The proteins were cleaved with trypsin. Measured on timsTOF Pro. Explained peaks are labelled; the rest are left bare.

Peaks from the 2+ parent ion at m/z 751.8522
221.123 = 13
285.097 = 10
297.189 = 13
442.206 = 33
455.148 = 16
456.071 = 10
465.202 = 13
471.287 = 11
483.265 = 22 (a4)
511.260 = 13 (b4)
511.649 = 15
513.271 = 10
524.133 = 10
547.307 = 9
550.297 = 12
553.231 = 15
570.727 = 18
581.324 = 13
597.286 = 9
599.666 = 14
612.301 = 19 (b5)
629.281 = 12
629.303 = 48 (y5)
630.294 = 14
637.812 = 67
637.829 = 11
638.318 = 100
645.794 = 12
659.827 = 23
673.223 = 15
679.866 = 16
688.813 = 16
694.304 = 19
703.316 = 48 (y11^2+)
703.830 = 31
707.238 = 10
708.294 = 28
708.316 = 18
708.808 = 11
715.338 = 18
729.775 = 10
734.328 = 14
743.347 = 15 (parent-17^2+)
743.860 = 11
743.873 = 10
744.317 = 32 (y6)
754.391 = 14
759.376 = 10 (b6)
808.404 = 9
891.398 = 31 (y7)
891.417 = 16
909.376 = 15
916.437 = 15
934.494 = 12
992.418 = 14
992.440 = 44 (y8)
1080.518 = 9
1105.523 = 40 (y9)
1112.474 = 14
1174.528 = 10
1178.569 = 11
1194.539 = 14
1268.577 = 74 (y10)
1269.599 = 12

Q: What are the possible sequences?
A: PHYLTFDGFSYR (confidence 99%)

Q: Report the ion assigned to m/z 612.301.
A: Peak m/z 612.301 -> b5: the first 5 residues (PHYLT), charge 1+.

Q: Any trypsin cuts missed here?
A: There are none.

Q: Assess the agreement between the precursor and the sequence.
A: Calculation gives m/z 751.8568, hence an error of -6.1 ppm.

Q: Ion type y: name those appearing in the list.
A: y5, y6, y7, y8, y9, y10 and y11.